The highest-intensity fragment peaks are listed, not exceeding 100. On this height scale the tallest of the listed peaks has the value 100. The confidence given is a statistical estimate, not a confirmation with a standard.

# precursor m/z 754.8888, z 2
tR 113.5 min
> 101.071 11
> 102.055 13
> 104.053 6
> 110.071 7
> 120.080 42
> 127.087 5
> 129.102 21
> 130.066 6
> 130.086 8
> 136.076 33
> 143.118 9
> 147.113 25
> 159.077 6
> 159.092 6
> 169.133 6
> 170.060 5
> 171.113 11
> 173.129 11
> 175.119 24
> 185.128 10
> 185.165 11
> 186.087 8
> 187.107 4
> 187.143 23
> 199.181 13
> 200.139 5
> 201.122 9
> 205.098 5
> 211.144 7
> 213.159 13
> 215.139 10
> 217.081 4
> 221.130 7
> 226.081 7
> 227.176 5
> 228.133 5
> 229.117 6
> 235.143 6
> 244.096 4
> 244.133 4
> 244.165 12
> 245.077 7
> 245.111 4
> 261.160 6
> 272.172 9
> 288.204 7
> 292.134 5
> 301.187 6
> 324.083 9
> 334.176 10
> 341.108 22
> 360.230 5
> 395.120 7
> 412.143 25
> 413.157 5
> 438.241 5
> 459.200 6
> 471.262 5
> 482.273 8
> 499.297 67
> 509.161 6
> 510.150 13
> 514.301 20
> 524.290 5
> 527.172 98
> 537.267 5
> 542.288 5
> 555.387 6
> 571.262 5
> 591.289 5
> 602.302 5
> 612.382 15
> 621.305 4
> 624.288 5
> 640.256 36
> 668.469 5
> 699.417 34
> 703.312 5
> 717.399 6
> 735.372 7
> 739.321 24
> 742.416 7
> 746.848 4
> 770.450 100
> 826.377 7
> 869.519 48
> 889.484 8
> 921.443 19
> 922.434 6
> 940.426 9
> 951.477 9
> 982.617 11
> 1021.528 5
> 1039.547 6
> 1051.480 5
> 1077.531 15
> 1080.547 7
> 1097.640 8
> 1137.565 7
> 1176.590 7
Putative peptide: (-17.03)-QNDADLVASIPQVR 99%
Mods: cyclisation to pyroglutamate on the N-terminus
Calculated mass: 1507.7631 Da
Precursor error: -0.0 ppm
Bond coverage: 10 of 13
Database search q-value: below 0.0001
Precursor neutral mass: 1507.763 Da
Peak identities:
175.119 y1
499.297 y4
612.382 y5
699.417 y6
770.450 y7
869.519 y8
1097.640 y10
226.081 b2
341.108 b3
412.143 b4
527.172 b5
640.256 b6
739.321 b7
482.273 y4-NH3
324.083 b3-NH3
395.120 b4-NH3
509.161 b5-H2O
510.150 b5-NH3
143.118 int(VA-CO)
159.077 int(AS)
171.113 int(VA)
173.129 int(SI-CO)
185.165 int(LV-CO)
200.139 int(QV-CO)
201.122 int(SI)
211.144 int(IP)
213.159 int(LV)
228.133 int(QV)
229.117 int(DL)
101.071 immonium Q

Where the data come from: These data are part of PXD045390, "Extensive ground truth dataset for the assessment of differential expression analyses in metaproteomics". Proteins were proteolysed with trypsin. The spectra come from Orbitrap Exploris 480, and fragmentation was by HCD.